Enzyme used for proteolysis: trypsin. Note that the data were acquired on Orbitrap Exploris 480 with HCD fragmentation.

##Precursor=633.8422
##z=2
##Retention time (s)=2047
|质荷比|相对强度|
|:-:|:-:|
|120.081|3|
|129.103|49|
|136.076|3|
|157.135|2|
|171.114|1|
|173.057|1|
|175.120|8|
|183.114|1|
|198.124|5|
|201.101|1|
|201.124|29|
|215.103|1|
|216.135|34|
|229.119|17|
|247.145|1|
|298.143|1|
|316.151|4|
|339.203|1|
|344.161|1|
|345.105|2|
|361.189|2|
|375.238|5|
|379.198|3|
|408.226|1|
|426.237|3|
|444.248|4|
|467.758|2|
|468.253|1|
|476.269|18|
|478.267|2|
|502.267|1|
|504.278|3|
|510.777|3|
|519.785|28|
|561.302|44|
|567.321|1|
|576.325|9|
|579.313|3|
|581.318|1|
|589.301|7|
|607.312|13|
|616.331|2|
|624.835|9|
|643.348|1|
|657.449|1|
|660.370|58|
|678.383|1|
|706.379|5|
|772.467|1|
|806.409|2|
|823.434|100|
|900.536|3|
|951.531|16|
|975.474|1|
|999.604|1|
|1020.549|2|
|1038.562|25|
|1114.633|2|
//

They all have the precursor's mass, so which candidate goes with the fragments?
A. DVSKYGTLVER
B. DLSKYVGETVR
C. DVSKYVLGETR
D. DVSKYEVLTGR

B - DLSKYVGETVR.

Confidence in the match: 99%
Identified fragments:
- y1 +R, 175.120
- y3 +TV, 375.238
- y4 +E, 504.278
- y5 +G, 561.302
- y6 +V, 660.370
- y7 +Y, 823.434
- y8 +K, 951.531
- y8^2+, 476.269
- y9 +S, 1038.562
- y9^2+, 519.785
- y10^2+ +L, 576.325
- b2 +DL, 229.119
- b3 +S, 316.151
- b4 +K, 444.248
- b5 +Y, 607.312
- b6 +V, 706.379
- y6-17, 643.348
- y7-17, 806.409
- y8-17^2+, 467.758
- y9-18, 1020.549
- y9-18^2+, 510.777
- y10-18^2+, 567.321
- b3-18, 298.143
- b4-18, 426.237
- b5-18, 589.301
- b9-18, 975.474
- a2, 201.124
- a5, 579.313
- a6, 678.383
- prec-18^2+, 624.835
- SK-18 internal, 198.124
- SK internal, 216.135
- SKY-18 internal, 361.189
- SKY internal, 379.198
- SKYV internal, 478.267
- immonium Y, 136.076